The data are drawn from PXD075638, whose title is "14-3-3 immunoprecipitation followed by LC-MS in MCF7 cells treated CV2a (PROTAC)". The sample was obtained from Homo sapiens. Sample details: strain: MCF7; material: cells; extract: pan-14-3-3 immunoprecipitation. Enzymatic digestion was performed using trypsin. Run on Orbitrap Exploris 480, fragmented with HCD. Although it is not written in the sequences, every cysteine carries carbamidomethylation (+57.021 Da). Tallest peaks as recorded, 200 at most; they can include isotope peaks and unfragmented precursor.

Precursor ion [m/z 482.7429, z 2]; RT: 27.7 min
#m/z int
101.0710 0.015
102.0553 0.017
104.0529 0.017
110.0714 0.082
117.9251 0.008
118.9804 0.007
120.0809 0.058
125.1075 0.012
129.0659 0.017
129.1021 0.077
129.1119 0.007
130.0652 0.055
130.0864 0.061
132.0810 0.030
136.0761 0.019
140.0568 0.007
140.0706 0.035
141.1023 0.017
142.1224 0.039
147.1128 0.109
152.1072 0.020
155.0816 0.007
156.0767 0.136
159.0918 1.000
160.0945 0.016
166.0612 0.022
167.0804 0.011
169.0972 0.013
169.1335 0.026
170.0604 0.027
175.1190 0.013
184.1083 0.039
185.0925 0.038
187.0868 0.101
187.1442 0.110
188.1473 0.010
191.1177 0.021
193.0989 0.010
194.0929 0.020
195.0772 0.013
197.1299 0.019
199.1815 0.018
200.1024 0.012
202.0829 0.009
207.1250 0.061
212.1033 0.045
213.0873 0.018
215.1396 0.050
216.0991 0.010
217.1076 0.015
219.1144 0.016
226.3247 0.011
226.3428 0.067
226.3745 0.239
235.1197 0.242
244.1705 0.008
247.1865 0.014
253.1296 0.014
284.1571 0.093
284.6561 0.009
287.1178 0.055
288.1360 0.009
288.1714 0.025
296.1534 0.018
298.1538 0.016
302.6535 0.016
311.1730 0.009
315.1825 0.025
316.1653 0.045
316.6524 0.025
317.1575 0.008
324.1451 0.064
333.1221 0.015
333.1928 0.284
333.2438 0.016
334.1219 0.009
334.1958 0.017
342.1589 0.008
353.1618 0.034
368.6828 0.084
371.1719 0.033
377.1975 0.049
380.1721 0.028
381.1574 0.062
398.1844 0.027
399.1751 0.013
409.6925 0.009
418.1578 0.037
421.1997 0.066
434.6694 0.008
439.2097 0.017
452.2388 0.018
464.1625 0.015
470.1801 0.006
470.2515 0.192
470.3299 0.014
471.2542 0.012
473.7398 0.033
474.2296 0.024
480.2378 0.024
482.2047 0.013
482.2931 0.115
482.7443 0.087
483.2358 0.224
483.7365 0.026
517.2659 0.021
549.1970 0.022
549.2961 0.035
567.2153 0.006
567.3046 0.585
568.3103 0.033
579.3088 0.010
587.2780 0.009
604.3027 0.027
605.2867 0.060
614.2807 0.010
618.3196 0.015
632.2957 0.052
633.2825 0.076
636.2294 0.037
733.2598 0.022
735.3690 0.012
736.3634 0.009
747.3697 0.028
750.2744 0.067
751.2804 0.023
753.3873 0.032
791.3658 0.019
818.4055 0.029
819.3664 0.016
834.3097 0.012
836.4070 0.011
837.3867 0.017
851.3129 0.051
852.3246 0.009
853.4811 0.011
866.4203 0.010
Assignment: QT[Dehydrated]WPHWK (90%)
PTMs: dehydration on T2; Chemical formula: C48H61N13O9; Theoretical neutral mass: 963.4715 Da; Error: -0.3 ppm; Intensity explained: 59%; Taxon: Homo sapiens; Order taken from the database: none
Labelled peaks:
ion	m/z
a1	101.07
H immonium	110.07
y1-18	129.10
y1-17	130.09
y1	147.11
W immonium	159.09
W immonium iso1	160.09
a2	184.11
b2-18	194.09
b2-17	195.08
PH-28 internal	207.13
b2	212.10
PH internal	235.12
y4^2	284.16
y4^2 iso1	284.66
HW-28 internal	296.15
y2-18	315.18
y2-17	316.17
b5^2	316.65
b5^2 iso1	317.16
HW internal	324.15
y2	333.19
y2 iso1	334.20
y5-17^2	368.68
y5^2	377.20
b3-18	380.17
b3-17	381.16
b3	398.18
b6^2	409.69
WPH internal	421.20
y3-18	452.24
y3	470.25
y3 iso1	471.25
prec-18^2	473.74
prec-17^2	474.23
prec^2	482.74
y4-18	549.30
y4	567.30
y4 iso1	568.31
a5	604.30
b5-18	614.28
b5	632.30
y5-17	736.36
y5	753.39
y6-18	818.41
y6	836.41